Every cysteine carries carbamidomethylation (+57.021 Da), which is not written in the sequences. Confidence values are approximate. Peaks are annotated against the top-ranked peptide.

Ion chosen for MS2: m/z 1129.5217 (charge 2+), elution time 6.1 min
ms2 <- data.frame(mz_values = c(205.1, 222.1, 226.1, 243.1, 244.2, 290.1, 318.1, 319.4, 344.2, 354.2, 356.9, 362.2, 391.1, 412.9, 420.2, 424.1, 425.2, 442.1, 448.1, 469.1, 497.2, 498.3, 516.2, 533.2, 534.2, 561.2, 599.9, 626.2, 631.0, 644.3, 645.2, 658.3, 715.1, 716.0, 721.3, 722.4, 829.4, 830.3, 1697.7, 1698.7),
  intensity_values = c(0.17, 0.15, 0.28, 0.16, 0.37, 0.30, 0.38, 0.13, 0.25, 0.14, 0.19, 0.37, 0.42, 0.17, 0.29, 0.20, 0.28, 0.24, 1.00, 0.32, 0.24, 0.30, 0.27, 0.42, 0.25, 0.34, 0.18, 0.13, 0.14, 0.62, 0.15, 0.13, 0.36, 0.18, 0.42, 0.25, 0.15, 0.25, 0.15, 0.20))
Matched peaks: 362.2 is y3 +NTK | 644.3 is y6 +GPQ | 829.4 is y8 +NA | 1697.7 is y16 | 244.2 is b2 +NE | 391.1 is b3 +M[Oxidation] | 448.1 is b4 +G | 561.2 is b5 +I | 658.3 is b6 +P | 344.2 is y3-H2O | 226.1 is b2-H2O | 420.2 is a4 | 533.2 is a5 | 645.2 is y6 13C | 1698.7 is y16 13C
Matches:
- NEM[Oxidation]GIPQQTTSPENAGPQNTK | very likely
Intensity explained: 47%; Bond coverage: 8 of 20; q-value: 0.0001; Stretches of unproven order: N1-E2, Q7-E13, N14-A15, G16-Q18, N19-K21

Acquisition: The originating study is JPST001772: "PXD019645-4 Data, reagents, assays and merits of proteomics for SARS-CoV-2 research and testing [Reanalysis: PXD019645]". Spectral libraries for DIA and PRM assays of viral proteins were also generated. Enzyme: trypsin. The experiment used Orbitrap Fusion Lumos as its mass spectrometer. MS2 resolution: low (0.5 m/z tolerance).